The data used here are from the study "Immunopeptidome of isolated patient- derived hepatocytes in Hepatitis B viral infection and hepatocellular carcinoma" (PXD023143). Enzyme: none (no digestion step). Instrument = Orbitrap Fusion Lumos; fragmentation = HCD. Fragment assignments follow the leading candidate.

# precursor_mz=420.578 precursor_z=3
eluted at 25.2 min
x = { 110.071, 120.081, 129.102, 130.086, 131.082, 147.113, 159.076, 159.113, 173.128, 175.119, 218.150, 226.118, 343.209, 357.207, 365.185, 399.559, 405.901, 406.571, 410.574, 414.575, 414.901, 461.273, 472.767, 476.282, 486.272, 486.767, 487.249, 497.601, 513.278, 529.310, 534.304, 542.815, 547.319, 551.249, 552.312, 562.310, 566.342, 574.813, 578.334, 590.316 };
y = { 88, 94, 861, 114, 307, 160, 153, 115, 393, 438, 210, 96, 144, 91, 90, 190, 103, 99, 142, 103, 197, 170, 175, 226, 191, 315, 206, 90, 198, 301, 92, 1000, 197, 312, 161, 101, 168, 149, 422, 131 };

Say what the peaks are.
175.119	y1+ +R
476.282	y4+ +STL
547.319	y5+ +A
159.076	b2+ +SA
357.207	b6++
486.767	b9++ +AST
529.310	y5-H2O+
486.272	y8-NH3++
542.815	y9-NH3++
578.334	y10-NH3++
534.304	b10-H2O++
131.082	a2+
414.575	precursor-H2O+++
414.901	precursor-NH3+++

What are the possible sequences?
SALRREASTLR
Est. probability: 99%

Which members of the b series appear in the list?
b2, b6 and b9.

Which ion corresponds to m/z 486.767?
The peak at m/z 486.767 comes from b9++, that is, the first 9 residues (SALRREAST), charge 2+.

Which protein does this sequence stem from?
Retrotransposon Gag-like protein 6 (RTL6, Q6ICC9), residues 37 to 47.

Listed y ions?
y1, y4 and y5.